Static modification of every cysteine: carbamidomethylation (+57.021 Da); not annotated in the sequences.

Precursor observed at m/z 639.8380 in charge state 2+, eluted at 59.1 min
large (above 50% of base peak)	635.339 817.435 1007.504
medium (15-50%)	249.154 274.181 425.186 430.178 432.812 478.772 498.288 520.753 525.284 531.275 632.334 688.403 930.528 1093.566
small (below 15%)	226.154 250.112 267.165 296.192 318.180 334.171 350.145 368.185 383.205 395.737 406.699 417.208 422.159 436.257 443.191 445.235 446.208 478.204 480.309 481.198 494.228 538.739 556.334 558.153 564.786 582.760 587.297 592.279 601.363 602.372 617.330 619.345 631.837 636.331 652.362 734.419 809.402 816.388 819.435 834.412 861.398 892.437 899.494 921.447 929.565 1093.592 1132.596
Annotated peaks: y6 688.403 | y8 +LE 930.528 | y9 +Y 1093.592 | y2-18 226.154
ID: ANYLESILMPK - 0.99
Modified residues: none
Chemical formula: C58H95N13O17S
Matched intensity: 7%
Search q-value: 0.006
Order not shown by the fragments: A1-N2, L4-E5, S6-K11

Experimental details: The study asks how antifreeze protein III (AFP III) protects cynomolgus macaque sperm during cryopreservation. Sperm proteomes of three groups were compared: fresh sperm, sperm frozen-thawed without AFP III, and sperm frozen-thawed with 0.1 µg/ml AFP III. Experimental condition: organism: Macaca fascicularis; material: sperm. Proteins were cut into peptides with trypsin. MS instrument: timsTOF Pro.